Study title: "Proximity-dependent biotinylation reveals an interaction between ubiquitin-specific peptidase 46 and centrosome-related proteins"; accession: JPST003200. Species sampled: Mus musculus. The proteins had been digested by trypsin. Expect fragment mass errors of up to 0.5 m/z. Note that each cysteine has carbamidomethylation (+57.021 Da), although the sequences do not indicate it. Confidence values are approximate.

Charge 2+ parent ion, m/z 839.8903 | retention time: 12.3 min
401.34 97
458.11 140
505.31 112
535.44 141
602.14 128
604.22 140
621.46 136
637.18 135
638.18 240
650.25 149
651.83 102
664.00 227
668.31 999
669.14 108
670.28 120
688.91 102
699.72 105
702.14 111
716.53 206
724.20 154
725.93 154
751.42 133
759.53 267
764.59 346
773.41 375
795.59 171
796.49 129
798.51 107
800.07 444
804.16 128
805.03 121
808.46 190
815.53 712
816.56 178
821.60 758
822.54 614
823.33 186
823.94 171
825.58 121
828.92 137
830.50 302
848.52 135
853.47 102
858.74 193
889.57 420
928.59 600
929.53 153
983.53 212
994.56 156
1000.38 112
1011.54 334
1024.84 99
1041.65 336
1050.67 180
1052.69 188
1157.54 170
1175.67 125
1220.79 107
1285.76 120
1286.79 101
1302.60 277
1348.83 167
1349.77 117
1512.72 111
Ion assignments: 505.31 [y4], 668.31 [y5 +Y], 815.53 [y6 +F], 928.59 [y7 +L], 1041.65 [y8 +I], 1348.83 [y11 +SGY], 638.18 [b6], 751.42 [b7 +I], 1011.54 [b9 +LF], 1302.60 [b11 +YQ], 773.41 [b13²⁺ +SR], 650.25 [y5-H2O], 401.34 [b4-NH3], 458.11 [b5-NH3], 621.46 [b6-NH3], 994.56 [b9-NH3], 1157.54 [b10-NH3], 830.50 [p-H2O²⁺], 669.14 [y5 M+1], 816.56 [y6 M+1], 929.53 [y7 M+1], 1349.77 [y11 M+1]
Putative peptide: NSESGYILFYQSRD
Certainty: 0.99
Runners-up: none close
Mods: none | Chemical formula: C74H107N19O26 | Theoretical neutral mass: 1677.7635 Da | Error: +1.5 ppm | Cleavages seen: 8 of 13 | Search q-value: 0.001 | From protein: Ubiquitin carboxyl-terminal hydrolase 12 (Usp12, Q9D9M2) | Protein positions: 357-370 | Stretches of unproven order: N1-E3, S4-Y6, S12-R13